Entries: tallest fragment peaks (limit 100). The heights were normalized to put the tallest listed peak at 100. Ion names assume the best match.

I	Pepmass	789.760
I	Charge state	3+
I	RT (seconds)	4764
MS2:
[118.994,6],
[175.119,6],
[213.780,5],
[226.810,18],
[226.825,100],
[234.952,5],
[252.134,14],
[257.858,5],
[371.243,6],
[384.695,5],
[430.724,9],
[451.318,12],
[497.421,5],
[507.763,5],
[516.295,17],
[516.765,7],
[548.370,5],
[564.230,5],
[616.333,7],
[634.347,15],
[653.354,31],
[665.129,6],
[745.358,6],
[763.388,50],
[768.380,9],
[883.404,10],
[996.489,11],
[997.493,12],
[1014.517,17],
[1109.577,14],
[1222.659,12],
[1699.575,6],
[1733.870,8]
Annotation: {"763.388": "b4", "653.354": "y5", "516.295": "y4", "1014.517": "b7-H2O", "634.347": "b3", "1109.577": "y9", "1222.659": "y10", "997.493": "y8 13C", "996.489": "y8", "883.404": "y7", "768.380": "y6", "616.333": "b3-H2O", "175.119": "y1", "384.695": "y6++"}
Top candidate: (tmtpro)-SNQEPATILLIDDHPMLR [99%]
Theoretical neutral mass: 2366.2589 Da | Bond coverage: 10 of 17 | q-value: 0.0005

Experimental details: Cleavage enzyme: trypsin. Acquisition instrument: Orbitrap Fusion Lumos.